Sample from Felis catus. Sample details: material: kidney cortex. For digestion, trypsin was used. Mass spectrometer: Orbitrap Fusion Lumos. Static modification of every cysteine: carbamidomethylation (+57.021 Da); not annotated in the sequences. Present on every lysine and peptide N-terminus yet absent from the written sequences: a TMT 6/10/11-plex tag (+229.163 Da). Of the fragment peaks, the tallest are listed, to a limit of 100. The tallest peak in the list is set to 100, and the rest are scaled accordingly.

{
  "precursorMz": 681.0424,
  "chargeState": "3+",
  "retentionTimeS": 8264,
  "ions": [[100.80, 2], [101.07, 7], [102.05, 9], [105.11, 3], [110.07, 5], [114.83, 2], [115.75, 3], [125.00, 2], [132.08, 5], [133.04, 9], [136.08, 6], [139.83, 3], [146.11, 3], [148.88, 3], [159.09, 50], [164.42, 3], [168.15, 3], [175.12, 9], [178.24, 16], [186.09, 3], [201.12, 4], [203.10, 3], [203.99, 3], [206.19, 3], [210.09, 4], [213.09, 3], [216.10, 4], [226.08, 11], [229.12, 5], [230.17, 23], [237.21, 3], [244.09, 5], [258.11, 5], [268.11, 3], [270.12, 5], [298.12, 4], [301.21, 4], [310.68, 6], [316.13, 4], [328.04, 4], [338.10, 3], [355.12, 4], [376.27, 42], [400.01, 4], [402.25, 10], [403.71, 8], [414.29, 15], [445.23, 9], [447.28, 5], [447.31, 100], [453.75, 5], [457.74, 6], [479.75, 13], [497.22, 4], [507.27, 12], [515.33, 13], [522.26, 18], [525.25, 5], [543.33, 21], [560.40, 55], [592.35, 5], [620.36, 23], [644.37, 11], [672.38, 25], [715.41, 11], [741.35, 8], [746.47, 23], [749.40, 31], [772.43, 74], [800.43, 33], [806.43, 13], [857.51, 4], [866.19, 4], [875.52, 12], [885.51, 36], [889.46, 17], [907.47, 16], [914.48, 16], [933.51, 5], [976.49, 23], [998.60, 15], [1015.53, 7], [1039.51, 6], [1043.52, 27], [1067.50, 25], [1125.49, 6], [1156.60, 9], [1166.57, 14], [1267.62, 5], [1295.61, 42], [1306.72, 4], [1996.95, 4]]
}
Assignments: 175.12 = y1 +R; 402.25 = y4 +GGL; 515.33 = y5 +L; 644.37 = y6 +E; 715.41 = y7 +A; 772.43 = y8 +G; 885.51 = y9 +L; 998.60 = y10 +L; 301.21 = b1 +A; 414.29 = b2 +L; 543.33 = b3 +E; 672.38 = b4 +E; 800.43 = b5 +Q; 914.48 = b6 +N; 1043.52 = b7 +E; 1156.60 = b8 +L; 1015.53 = a7; 258.11 = internal GAE; 101.07 = imm Q; 102.05 = imm E; 230.17 = whole tag
First choice: ALEEQNELLGAELGGLR
Confidence: 99%
Mods: only the fixed ones
Formula: C85[13C]4H150N23[15N]O30
Mass error: -0.0 ppm
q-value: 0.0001
Organism: Felis catus
Precursor neutral mass: 2040.105 Da
Order not shown by the fragments: G14-L16